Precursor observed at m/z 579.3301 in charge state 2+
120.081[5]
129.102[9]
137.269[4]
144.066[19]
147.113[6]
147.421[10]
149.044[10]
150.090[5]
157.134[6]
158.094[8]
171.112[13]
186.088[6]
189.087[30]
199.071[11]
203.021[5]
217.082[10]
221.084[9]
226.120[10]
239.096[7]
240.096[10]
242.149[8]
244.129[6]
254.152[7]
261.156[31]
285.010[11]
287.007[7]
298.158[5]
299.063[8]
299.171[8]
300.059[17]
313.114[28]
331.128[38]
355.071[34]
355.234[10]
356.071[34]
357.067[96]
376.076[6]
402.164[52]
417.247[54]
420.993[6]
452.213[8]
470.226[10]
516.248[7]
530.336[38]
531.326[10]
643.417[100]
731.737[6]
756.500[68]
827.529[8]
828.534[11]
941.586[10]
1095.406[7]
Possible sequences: {"DTNAILIGVNK": "confident"}
Mods: none; Calculated mass: 1156.6452 Da; Matched intensity: 57%; Bond coverage: 8 of 10; From protein: X-ray repair cross-complementing protein 6-like (LOC113494785, A0A7E5VL89); Species: Trichoplusia ni; Precursor neutral mass: 1156.646 Da; Order not fixed by the main ion series: D1-T2, G8-V9
Annotation:
y1: 147.113
y2: 261.156
y4: 417.247
y5: 530.336
y6: 643.417
y7: 756.500
y8: 827.529
y9: 941.586
b2: 217.082
b3: 331.128
b4: 402.164
y1-H2O: 129.102
y2-NH3: 244.129
b2-H2O: 199.071
b3-H2O: 313.114
a2: 189.087
internal-NA-CO: 158.094
internal-IG: 171.112
internal-NA: 186.088
internal-NAI: 299.171

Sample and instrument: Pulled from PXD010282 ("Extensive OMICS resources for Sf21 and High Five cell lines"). Organisms in this study: Spodoptera frugiperda and Trichoplusia ni. Experimental condition: strain: High Five; material: cells; extract: tryptic peptides, high pH reversed-phase prefractionated; method: MaxQuant Andromeda peak list, HCD FTMS. The sample was digested using trypsin. The software merged each recognised isotope cluster into one peak at charge 1.